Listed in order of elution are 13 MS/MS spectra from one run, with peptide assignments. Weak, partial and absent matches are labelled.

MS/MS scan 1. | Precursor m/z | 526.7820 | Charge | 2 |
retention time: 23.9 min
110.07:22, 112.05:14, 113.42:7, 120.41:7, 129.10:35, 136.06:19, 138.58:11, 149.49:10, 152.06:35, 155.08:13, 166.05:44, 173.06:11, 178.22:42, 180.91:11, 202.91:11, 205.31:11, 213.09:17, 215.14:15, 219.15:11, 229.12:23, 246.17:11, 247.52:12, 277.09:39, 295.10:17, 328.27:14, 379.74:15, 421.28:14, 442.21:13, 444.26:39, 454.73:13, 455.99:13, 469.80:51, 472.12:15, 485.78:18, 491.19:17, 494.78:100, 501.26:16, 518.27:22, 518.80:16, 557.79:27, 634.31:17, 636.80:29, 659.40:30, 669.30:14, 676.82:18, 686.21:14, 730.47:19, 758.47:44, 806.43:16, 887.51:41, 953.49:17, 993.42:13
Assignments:
| m/z | ion |
|---|---|
| 166.05 | y_1 +M(ox) |
| 295.10 | y_2 +E |
| 806.43 | y_6 |
| 953.49 | y_7 +F |
| 659.40 | b_5 |
| 758.47 | b_6 +V |
| 379.74 | b_6++ |
| 887.51 | b_7 +E |
| 444.26 | b_7++ |
| 277.09 | y_2-H2O |
| 219.15 | a_2 |
| 730.47 | a_6 |
| 494.78 | precursor-CH4SO++ |
| 518.27 | precursor-NH3++ |
Leading candidate: VFRQKVEM(ox) (fairly confident)
PTMs: oxidation on M8
Precursor error: +0.9 ppm
Protein match: UMP-CMP kinase 2, mitochondrial (CMPK2, Q5EBM0)
Measured neutral mass: 1051.549 Da

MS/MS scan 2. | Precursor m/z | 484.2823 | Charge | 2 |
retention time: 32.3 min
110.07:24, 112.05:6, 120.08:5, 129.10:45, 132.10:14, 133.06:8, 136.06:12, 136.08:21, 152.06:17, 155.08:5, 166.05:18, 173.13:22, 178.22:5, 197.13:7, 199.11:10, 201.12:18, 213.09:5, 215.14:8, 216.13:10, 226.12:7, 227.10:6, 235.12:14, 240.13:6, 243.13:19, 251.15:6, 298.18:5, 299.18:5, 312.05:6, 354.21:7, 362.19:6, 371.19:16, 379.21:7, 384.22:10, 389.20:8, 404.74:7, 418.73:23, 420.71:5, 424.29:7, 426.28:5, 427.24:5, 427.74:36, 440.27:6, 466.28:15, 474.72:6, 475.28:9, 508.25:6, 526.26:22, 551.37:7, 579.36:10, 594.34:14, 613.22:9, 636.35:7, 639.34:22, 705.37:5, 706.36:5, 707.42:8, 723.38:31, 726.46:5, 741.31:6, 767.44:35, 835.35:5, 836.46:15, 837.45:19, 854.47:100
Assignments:
| m/z | ion |
|---|---|
| 132.10 | y_1 +L |
| 389.20 | y_3 +QE |
| 526.26 | y_4 +H |
| 639.34 | y_5 +L |
| 767.44 | y_6 +K |
| 384.22 | y_6++ |
| 854.47 | y_7 +S |
| 427.74 | y_7++ |
| 201.12 | b_2 +IS |
| 579.36 | b_5 +KLH |
| 707.42 | b_6 +Q |
| 354.21 | b_6++ |
| 836.46 | b_7 +E |
| 418.73 | b_7++ |
| 243.13 | y_2-H2O |
| 371.19 | y_3-H2O |
| 508.25 | y_4-H2O |
| 837.45 | y_7-NH3 |
| 424.29 | b_4-H2O |
| 173.13 | a_2 |
| 551.37 | a_5 |
| 475.28 | precursor-H2O++ |
| 216.13 | internal SK |
| 251.15 | internal LH |
| 379.21 | internal LHQ |
| 466.28 | internal SKLH |
| 110.07 | immonium H |
Leading candidate: ISKLHQEL (confident)
PTMs: none
Precursor error: +0.2 ppm
Protein match: Glycogen debranching enzyme (AGL, P35573)
Measured neutral mass: 966.550 Da

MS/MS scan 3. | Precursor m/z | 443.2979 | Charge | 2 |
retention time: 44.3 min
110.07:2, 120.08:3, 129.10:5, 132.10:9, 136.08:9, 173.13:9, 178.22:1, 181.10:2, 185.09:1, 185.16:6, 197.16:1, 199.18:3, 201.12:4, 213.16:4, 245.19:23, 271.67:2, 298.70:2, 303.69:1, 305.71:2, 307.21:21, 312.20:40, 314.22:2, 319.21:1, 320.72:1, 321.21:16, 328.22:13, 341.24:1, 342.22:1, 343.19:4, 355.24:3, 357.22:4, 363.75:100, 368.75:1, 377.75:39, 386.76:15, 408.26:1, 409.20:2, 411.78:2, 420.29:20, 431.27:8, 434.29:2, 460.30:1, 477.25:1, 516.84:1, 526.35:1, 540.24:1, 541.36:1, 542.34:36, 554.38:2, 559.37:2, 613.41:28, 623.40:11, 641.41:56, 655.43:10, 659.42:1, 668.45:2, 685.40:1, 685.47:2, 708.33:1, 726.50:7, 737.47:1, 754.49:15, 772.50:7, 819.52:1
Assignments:
| m/z | ion |
|---|---|
| 132.10 | y_1 +L |
| 245.19 | y_2 +L |
| 685.47 | y_6 |
| 201.12 | b_2 +SL |
| 357.22 | b_3 +R |
| 542.34 | b_5 +GK |
| 271.67 | b_5++ |
| 641.41 | b_6 +V |
| 321.21 | b_6++ |
| 754.49 | b_7 +L |
| 377.75 | b_7++ |
| 668.45 | y_6-NH3 |
| 623.40 | b_6-H2O |
| 312.20 | b_6-H2O++ |
| 737.47 | b_7-NH3 |
| 368.75 | b_7-H2O++ |
| 173.13 | a_2 |
| 613.41 | a_6 |
| 726.50 | a_7 |
| 434.29 | precursor-H2O++ |
| 185.16 | internal VL-CO |
| 213.16 | internal VL |
| 342.22 | internal RGK |
Leading candidate: SLRGKVLL (leaning)
Measured neutral mass: 884.581 Da

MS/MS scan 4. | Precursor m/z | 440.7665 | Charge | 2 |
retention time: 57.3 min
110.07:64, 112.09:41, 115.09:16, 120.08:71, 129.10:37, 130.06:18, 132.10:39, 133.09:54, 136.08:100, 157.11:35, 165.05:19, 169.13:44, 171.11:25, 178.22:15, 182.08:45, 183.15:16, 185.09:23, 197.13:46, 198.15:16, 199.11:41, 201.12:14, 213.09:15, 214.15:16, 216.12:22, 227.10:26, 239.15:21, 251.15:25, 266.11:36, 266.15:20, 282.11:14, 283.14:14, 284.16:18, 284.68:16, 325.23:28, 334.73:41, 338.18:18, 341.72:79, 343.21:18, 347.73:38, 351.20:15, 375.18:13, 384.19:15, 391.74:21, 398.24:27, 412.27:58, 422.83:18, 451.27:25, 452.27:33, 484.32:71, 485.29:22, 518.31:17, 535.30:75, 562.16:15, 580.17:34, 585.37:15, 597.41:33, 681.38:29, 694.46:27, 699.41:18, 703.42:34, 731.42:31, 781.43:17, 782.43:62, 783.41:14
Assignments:
| m/z | ion |
|---|---|
| 132.10 | y_1 +L |
| 484.32 | y_4 +RPV |
| 597.41 | y_5 +L |
| 694.46 | y_6 +P |
| 347.73 | y_6++ |
| 266.11 | b_3-H2O |
| 535.30 | b_5-H2O |
| 731.42 | b_7-H2O |
| 112.09 | immonium R-NH3 |
Leading candidate: EGPLRPVL (fairly confident)
PTMs: none
Precursor error: +0.7 ppm
Protein match: E3 SUMO-protein ligase ZNF451 (ZNF451, Q9Y4E5)
Measured neutral mass: 879.518 Da

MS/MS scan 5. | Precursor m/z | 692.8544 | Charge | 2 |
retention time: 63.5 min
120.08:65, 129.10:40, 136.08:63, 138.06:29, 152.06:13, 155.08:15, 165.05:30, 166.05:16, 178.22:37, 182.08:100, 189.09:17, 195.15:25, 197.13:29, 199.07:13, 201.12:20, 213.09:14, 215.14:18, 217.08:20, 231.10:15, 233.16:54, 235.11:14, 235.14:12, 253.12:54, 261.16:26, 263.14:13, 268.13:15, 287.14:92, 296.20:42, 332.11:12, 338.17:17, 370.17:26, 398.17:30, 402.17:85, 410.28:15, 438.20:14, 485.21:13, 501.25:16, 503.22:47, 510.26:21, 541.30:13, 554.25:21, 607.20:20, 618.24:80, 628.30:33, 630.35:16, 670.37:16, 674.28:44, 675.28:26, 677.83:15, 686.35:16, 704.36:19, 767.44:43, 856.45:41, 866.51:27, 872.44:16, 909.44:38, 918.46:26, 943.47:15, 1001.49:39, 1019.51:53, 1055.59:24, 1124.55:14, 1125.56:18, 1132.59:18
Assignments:
| m/z | ion |
|---|---|
| 182.08 | y_1 +Y |
| 253.12 | y_2 +A |
| 1124.55 | y_10 |
| 261.16 | b_2 +FI |
| 704.36 | b_6 |
| 918.46 | b_8 +VD |
| 1019.51 | b_9 +T |
| 510.26 | b_9++ |
| 1132.59 | b_10 +L |
| 235.11 | y_2-H2O |
| 686.35 | b_6-H2O |
| 1001.49 | b_9-H2O |
| 501.25 | b_9-H2O++ |
| 233.16 | a_2 |
| 120.08 | immonium F |
| 136.08 | immonium Y |
| 1125.56 | y_10 13C |
Leading candidate: FIEDKAVDTLAY (fairly confident)
PTMs: none
Precursor error: +1.5 ppm
Protein match: ATPase WRNIP1 (WRNIP1, Q96S55)
Measured neutral mass: 1383.694 Da

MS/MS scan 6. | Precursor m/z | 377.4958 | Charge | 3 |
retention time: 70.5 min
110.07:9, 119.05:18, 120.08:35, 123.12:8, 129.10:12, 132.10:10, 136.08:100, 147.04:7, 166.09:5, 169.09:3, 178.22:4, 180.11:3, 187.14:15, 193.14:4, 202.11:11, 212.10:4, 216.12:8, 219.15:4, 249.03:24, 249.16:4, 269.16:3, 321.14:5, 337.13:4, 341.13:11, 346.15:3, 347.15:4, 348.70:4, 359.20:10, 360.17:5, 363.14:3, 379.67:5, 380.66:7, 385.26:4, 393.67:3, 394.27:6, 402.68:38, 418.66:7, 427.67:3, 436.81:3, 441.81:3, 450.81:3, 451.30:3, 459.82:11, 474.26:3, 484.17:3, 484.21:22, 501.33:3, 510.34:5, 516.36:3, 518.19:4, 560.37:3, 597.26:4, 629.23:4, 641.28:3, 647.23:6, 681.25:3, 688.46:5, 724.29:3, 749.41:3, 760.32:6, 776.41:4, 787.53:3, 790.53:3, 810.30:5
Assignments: no assignments
Leading candidate: no confident match
Measured neutral mass: 1129.466 Da

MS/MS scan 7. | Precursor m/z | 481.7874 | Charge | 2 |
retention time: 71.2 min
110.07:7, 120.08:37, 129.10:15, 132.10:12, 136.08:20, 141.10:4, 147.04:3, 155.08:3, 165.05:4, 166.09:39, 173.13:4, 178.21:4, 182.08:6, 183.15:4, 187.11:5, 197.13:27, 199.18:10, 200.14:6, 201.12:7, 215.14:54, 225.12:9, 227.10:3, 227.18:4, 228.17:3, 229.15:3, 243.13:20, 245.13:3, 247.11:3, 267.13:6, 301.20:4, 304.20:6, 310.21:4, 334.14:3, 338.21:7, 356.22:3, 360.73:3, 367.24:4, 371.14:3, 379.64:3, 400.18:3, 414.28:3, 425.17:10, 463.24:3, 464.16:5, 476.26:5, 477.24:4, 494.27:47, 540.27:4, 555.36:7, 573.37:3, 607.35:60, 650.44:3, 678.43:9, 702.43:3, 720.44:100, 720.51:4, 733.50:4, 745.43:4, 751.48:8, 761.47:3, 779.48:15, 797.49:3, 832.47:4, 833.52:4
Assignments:
| m/z | ion |
|---|---|
| 166.09 | y_1 +F |
| 267.13 | y_2 +T |
| 494.27 | y_4 +RA |
| 607.35 | y_5 +I |
| 720.44 | y_6 +L |
| 360.73 | y_6++ |
| 833.52 | y_7 +L |
| 243.13 | b_2 +EL |
| 356.22 | b_3 +L |
| 797.49 | b_7 |
| 476.26 | y_4-H2O |
| 477.24 | y_4-NH3 |
| 702.43 | y_6-H2O |
| 225.12 | b_2-H2O |
| 338.21 | b_3-H2O |
| 304.20 | b_5-H2O++ |
| 678.43 | b_6-H2O |
| 779.48 | b_7-H2O |
| 215.14 | a_2 |
| 199.18 | internal LL-CO |
| 227.18 | internal LL |
| 120.08 | immonium F |
Leading candidate: ELLIRATF (fairly confident)
PTMs: none
Precursor error: +0.6 ppm
Protein match: Basement membrane-specific heparan sulfate proteoglycan core protein (HSPG2, P98160)
Measured neutral mass: 961.560 Da

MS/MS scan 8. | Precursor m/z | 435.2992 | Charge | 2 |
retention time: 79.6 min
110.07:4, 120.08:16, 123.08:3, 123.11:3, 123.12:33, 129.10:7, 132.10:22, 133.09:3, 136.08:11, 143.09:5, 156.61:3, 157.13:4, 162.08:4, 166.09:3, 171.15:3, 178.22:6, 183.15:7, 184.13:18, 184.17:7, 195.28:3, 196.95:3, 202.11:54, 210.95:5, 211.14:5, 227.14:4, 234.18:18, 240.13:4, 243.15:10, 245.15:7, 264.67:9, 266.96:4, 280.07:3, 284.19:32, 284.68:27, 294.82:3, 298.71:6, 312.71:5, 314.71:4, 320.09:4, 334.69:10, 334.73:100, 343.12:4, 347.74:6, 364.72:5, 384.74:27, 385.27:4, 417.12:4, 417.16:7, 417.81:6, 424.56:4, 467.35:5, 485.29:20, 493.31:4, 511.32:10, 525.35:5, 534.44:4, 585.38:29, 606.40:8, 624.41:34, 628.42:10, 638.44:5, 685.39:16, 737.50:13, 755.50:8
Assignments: no assignments
Leading candidate: no reliable match
Measured neutral mass: 868.584 Da

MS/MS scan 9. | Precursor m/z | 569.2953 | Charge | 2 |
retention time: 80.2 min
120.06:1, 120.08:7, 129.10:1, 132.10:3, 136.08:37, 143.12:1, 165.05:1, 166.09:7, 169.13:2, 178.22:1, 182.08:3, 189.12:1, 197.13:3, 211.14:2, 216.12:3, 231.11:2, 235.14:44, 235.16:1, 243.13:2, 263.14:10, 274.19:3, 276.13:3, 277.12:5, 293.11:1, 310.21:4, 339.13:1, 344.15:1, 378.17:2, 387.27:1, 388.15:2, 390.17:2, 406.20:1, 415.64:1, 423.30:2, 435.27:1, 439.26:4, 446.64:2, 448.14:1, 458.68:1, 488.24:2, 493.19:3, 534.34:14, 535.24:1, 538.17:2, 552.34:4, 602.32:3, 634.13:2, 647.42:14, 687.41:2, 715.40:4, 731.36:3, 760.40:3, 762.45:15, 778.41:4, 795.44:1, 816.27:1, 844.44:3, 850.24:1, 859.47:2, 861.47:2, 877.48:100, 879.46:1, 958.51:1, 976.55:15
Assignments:
| m/z | ion |
|---|---|
| 166.09 | y_1 +F |
| 211.14 | b_2 +IP |
| 310.21 | b_3 +V |
| 423.30 | b_4 +I |
| 552.34 | b_5 +E |
| 715.40 | b_6 +Y |
| 844.44 | b_7 +E |
| 276.13 | y_2-H2O |
| 277.12 | y_2-NH3 |
| 687.41 | a_6 |
| 120.08 | immonium F |
| 136.08 | immonium Y |
Leading candidate: IPVIEYEQF (confident)
PTMs: none
Precursor error: +0.6 ppm
Protein match: GDP-fucose protein O-fucosyltransferase 2 (POFUT2, Q9Y2G5)
Measured neutral mass: 1136.576 Da

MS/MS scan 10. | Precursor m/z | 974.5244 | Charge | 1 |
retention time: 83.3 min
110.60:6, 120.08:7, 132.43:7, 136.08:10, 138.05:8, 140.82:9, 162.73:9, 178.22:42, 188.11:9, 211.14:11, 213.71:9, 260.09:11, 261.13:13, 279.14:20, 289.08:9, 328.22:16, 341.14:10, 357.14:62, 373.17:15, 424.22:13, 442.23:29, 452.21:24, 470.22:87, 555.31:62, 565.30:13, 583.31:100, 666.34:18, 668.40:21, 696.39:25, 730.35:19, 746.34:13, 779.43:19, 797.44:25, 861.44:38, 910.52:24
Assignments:
| m/z | ion |
|---|---|
| 279.14 | y_2 +M(ox)L |
| 861.44 | y_8 |
| 211.14 | b_2 +IP |
| 470.22 | b_5 +SGD |
| 583.31 | b_6 +L |
| 696.39 | b_7 +L |
| 261.13 | y_2-H2O |
| 328.22 | y_3-CH4SO |
| 797.44 | y_8-CH4SO |
| 452.21 | b_5-H2O |
| 565.30 | b_6-H2O |
| 779.43 | b_8-CH4SO |
| 442.23 | a_5 |
| 555.31 | a_6 |
| 668.40 | a_7 |
| 910.52 | precursor-CH4SO |
| 260.09 | internal SGD |
| 357.14 | internal PSGD |
| 373.17 | internal SGDL |
Leading candidate: IPSGDLLM(ox)L (confident)
PTMs: oxidation on M8
Precursor error: +1.7 ppm
Protein match: 24-hydroxycholesterol 7-alpha-hydroxylase (CYP39A1, Q9NYL5)
Measured neutral mass: 973.517 Da

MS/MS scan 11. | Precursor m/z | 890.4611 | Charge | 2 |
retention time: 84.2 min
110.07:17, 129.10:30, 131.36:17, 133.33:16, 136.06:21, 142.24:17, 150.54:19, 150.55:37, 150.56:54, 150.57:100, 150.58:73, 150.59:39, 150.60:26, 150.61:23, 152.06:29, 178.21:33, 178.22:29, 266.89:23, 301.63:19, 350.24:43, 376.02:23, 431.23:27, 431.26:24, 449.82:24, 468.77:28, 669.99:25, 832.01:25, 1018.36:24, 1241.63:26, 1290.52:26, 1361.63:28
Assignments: no assignments
Leading candidate: no reliable match
Measured neutral mass: 1778.908 Da

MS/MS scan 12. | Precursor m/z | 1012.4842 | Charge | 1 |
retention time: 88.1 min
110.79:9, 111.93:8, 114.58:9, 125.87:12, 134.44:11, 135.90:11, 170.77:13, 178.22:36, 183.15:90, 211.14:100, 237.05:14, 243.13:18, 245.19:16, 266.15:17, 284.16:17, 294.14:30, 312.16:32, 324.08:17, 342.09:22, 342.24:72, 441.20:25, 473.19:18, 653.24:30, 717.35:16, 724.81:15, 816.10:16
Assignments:
| m/z | ion |
|---|---|
| 245.19 | y_2 +LL |
| 342.24 | y_3 +P |
| 312.16 | b_3 +(pyro)-QSI |
| 441.20 | b_4 +E |
| 653.24 | b_6-H2O |
| 284.16 | a_3 |
| 473.19 | internal IEDD |
Leading candidate: (pyro)-QSIEDDPLL (fairly confident)
PTMs: cyclisation to pyroglutamate on the N-terminus
Precursor error: +0.9 ppm
Protein match: Transmembrane protein 192 (TMEM192, Q8IY95)
Measured neutral mass: 1011.477 Da

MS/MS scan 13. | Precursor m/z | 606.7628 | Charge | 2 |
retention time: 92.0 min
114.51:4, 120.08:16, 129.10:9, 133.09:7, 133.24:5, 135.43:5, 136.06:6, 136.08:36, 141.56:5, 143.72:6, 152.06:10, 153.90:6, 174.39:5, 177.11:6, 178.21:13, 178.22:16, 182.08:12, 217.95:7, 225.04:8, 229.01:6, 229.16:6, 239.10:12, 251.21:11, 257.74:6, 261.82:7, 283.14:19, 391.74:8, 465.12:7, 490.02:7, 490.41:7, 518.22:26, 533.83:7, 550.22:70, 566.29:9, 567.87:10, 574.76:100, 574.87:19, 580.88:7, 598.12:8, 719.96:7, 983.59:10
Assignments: no assignments
Leading candidate: no peptide assigned
Measured neutral mass: 1211.511 Da

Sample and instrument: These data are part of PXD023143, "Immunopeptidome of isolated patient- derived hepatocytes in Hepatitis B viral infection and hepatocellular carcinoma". Taxon: Homo sapiens. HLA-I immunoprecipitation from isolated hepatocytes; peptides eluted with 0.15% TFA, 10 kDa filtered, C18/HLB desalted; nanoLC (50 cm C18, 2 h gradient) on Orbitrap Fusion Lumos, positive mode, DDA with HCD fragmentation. Recorded for this sample: extract: HLA-I bound peptides (immunoprecipitation). The analysis was done without digesting the sample with a protease. The spectra come from Orbitrap Fusion Lumos, and fragmentation was by HCD.